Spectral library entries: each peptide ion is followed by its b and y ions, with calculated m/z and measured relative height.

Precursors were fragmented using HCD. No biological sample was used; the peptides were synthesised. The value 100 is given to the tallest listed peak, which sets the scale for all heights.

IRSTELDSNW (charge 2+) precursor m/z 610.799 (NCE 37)
205.097 : 41 y1
270.192 : 9 b2
294.161 : 1 b5^2
319.140 : 7 y2
357.224 : 3 b3
408.217 : 1 b7^2
458.272 : 8 b4
587.315 : 75 b5
700.399 : 25 b6
815.426 : 100 b7
902.458 : 20 b8
1016.501 : 44 b9

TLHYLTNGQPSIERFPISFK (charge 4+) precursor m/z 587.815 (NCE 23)
215.139 : 1 b2
352.198 : 2 b3
365.200 : 1 b6^2
381.213 : 1 y3
422.222 : 3 b7^2
440.915 : 18 y11^3
450.732 : 11 b8^2
512.285 : 1 y8^2
514.762 : 7 b9^2
515.261 : 5 b4
568.827 : 1 y9^2
612.343 : 4 y10^2
628.345 : 4 b5
660.869 : 100 y11^2
666.355 : 1 y17^3
724.898 : 2 y12^2
729.393 : 4 b6
753.409 : 5 y13^2
810.431 : 2 y14^2
843.436 : 2 b7
900.457 : 5 b8
1028.516 : 3 b9

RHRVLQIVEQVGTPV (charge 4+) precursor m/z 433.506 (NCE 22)
118.086 : 30 y1
215.139 : 73 y2
334.882 : 7 b8^3
395.743 : 35 b6^2
452.285 : 100 b7^2
453.605 : 11 b11^3
501.820 : 50 b8^2
506.295 : 26 b13^3
566.341 : 47 b9^2
630.370 : 74 b10^2
679.904 : 14 b11^2
708.415 : 38 b12^2
729.378 : 10 y7

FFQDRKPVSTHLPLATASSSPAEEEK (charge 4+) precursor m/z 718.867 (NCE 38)
147.113 : 18 y1
276.155 : 13 y2
295.144 : 9 b2
351.669 : 34 y6^2
395.185 : 6 y7^2
405.198 : 15 y3
423.203 : 3 b3
448.567 : 4 b11^3
486.261 : 5 b12^3
509.777 : 3 b8^2
518.612 : 10 b13^3
534.241 : 12 y4
538.230 : 9 b4
556.307 : 9 b14^3
579.986 : 4 b15^3
605.278 : 22 y5
672.346 : 62 b11^2
702.330 : 86 y6
728.888 : 100 b12^2
777.415 : 8 b13^2
789.362 : 25 y7
822.426 : 9 b6
833.957 : 18 b14^2
869.475 : 13 b15^2
876.395 : 25 y8
963.427 : 28 y9
1034.464 : 9 y10
1135.511 : 4 y11
1456.770 : 10 b12

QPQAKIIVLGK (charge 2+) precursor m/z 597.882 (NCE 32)
147.113 : 41 y1
204.134 : 100 y2
226.119 : 8 b2
317.218 : 69 y3
416.287 : 25 y4
485.326 : 3 y9^2
524.829 : 6 b10^2
529.371 : 20 y5
533.853 : 18 y10^2
642.455 : 24 y6
770.550 : 14 y7
841.587 : 15 y8
969.646 : 21 y9
1048.651 : 2 b10

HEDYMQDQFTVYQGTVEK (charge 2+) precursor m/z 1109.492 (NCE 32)
147.113 : 25 y1
267.109 : 100 b2
276.155 : 38 y2
375.224 : 29 y3
382.136 : 64 b3
476.271 : 17 y4
533.293 : 69 y5
545.199 : 50 b4
597.730 : 4 b9^2
648.253 : 15 b10^2
661.352 : 31 y6
676.240 : 38 b5
804.298 : 28 b6
824.415 : 61 y7
919.325 : 38 b7
923.483 : 16 y8
1024.531 : 22 y9
1047.384 : 26 b8
1171.599 : 13 y10
1194.452 : 17 b9
1295.500 : 12 b10
1299.658 : 10 y11
1394.568 : 14 b11
1414.685 : 9 y12
1542.743 : 7 y13
1557.631 : 7 b12
1673.784 : 3 y14
1836.847 : 2 y15
1951.874 : 2 y16

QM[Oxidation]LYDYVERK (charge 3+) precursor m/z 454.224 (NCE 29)
147.113 : 10 y1
152.111 : 8 y2^2
216.632 : 3 y3^2
266.166 : 13 y4^2
276.101 : 8 b2
303.214 : 19 y2
347.698 : 45 y5^2
389.185 : 5 b3
405.211 : 26 y6^2
432.257 : 100 y3
486.743 : 54 y7^2
531.325 : 82 y4
543.285 : 60 y8^2
552.249 : 2 b4
607.779 : 3 b9^2
616.803 : 3 y9^2
667.276 : 8 b5
694.388 : 40 y5
809.415 : 49 y6
830.339 : 3 b6
972.479 : 14 y7

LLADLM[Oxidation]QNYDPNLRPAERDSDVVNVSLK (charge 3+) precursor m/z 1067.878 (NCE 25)
147.113 : 8 y1
227.175 : 8 b2
260.197 : 8 y2
298.213 : 3 b3
347.229 : 8 y3
413.239 : 3 b4
446.297 : 3 y4
673.359 : 3 b6
758.477 : 7 y7
764.902 : 4 y14^2
960.536 : 3 y9
1005.042 : 100 y18^2
1193.551 : 15 b10
1201.109 : 3 y21^2
1222.579 : 4 b21^2
1321.648 : 4 b23^2
1378.669 : 3 b24^2
1428.203 : 3 b25^2
1471.719 : 6 b26^2
1488.230 : 3 y26^2
1528.261 : 4 b27^2

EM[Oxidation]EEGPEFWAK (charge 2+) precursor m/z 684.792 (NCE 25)
147.113 : 13 y1
218.150 : 28 y2
277.085 : 17 b2
389.200 : 1 y6^2
404.229 : 29 y3
406.128 : 7 b3
417.711 : 2 y7^2
535.170 : 4 b4
546.753 : 4 y9^2
551.298 : 22 y4
592.192 : 2 b5
620.271 : 7 y10^2
680.340 : 3 y5
777.393 : 38 y6
818.287 : 2 b7
834.414 : 100 y7
963.457 : 33 y8
965.356 : 3 b8
1092.500 : 45 y9
1151.435 : 2 b9
1222.472 : 2 b10

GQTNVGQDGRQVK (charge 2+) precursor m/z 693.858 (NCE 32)
147.113 : 17 y1
186.087 : 32 b2
287.135 : 5 b3
500.246 : 17 b5
550.794 : 14 y10^2
587.362 : 23 y5
601.318 : 26 y11^2
702.389 : 10 y6
887.469 : 100 y8
986.538 : 20 y9
1100.581 : 17 y10
1201.628 : 17 y11
1240.603 : 7 b12

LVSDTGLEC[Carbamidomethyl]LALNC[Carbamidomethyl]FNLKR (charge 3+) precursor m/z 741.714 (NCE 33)
175.119 : 52 y1
213.160 : 100 b2
300.192 : 9 b3
303.214 : 23 y2
416.298 : 11 y3
476.245 : 5 y7^2
530.341 : 15 y4
568.306 : 13 y9^2
624.848 : 6 y10^2
677.409 : 20 y5
704.863 : 27 y11^2
769.384 : 24 y12^2
825.926 : 18 y13^2
837.440 : 38 y6
854.437 : 29 y14^2
904.961 : 34 y15^2
951.483 : 82 y7
962.474 : 21 y16^2
975.445 : 5 b9
1005.990 : 92 y17^2
1055.525 : 11 y18^2
1064.567 : 67 y8
1135.604 : 90 y9
1248.688 : 30 y10
1408.719 : 38 y11
1537.761 : 27 y12

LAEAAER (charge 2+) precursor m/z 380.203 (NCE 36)
175.119 : 100 y1
185.128 : 21 b2
304.162 : 14 y2
375.199 : 17 y3
446.236 : 51 y4
575.278 : 52 y5
646.315 : 46 y6